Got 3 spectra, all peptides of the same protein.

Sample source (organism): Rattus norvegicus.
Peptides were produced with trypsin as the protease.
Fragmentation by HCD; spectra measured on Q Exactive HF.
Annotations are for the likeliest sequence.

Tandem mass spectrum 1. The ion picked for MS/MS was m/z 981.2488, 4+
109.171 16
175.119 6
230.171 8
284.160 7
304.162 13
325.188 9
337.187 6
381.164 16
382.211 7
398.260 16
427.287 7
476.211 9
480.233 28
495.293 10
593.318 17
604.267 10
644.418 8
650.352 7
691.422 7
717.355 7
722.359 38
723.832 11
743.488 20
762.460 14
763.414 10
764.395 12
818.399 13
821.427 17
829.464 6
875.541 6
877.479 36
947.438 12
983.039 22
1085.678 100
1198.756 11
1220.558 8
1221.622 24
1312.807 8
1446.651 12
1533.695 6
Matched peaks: 722.359: b(4), 480.233: b(2), 983.039: b(14) 2+, 593.318: b(3), 821.427: b(5), 381.164: b(1), 304.162: y(2), 818.399: y(7), 1446.651: y(12), 947.438: y(8), 723.832: y(12) 2+, 604.267: y(5), 476.211: y(4), 230.171: cleaved tag, 1220.558: y(10), 284.160: int PVS, 717.355: y(6), 1533.695: y(13), 175.119: y(1)
Top candidate: (+229.16)-C(+47.98)VLEVISDSLSK(+229.16)PSPMPVSPEC(+57.02)LETLQGDER
Assignment confidence: 90%

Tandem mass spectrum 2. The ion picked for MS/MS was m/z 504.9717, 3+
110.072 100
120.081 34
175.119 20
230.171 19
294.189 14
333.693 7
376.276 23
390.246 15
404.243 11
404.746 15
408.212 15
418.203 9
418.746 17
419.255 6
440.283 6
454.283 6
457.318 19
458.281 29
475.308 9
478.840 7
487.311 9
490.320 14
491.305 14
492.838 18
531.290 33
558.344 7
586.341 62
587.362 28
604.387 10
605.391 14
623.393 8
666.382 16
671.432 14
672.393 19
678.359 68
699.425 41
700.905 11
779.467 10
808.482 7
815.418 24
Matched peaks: 120.081: imm. F, 587.362: y(4), 376.276: y(1), 230.171: cleaved tag, 666.382: b(5), 490.320: y(3), 294.189: y(4) 2+, 779.467: b(6)
Top candidate: (+229.16)-GPPQGLFPGGK(+229.16)
Assignment confidence: 99%

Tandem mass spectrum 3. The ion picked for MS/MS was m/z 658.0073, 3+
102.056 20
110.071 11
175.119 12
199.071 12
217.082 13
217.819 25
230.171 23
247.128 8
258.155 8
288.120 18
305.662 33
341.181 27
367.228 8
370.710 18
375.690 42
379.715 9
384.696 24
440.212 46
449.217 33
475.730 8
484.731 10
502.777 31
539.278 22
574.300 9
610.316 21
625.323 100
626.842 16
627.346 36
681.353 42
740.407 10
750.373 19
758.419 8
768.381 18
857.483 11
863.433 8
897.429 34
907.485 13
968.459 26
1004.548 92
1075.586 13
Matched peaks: 1004.548: y(7), 440.212: b(7)-H2O 2+, 375.690: b(6)-H2O 2+, 681.353: b(5), 897.429: b(7), 305.662: b(4) 2+, 449.217: b(7) 2+, 502.777: y(7) 2+, 341.181: b(5) 2+, 968.459: b(8), 384.696: b(6) 2+, 230.171: cleaved tag, 539.278: b(3), 610.316: b(4), 102.056: imm. E, 750.373: b(6)-H2O, 768.381: b(6), 288.120: int ASE, 907.485: y(6), 217.082: int SE, 1075.586: y(8), 199.071: int SE-H2O, 110.071: imm. H, 484.731: b(8) 2+, 475.730: b(8)-H2O 2+, 863.433: b(13) 2+, 367.228: b(1), 247.128: y(2)
Top candidate: (+229.16)-HGDAASEAPSK(+229.16)DTVE
Assignment confidence: 99%

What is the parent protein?
Chromogranin-A (Chga, P10354).

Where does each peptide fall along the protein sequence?
CVLEVISDSLSKPSPMPVSPECLETLQGDER (35-65), HGDAASEAPSKDTVE (132-146), GPPQGLFPGGK (324-334).

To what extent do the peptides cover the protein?
Out of 466 residues, 57; that is 12%.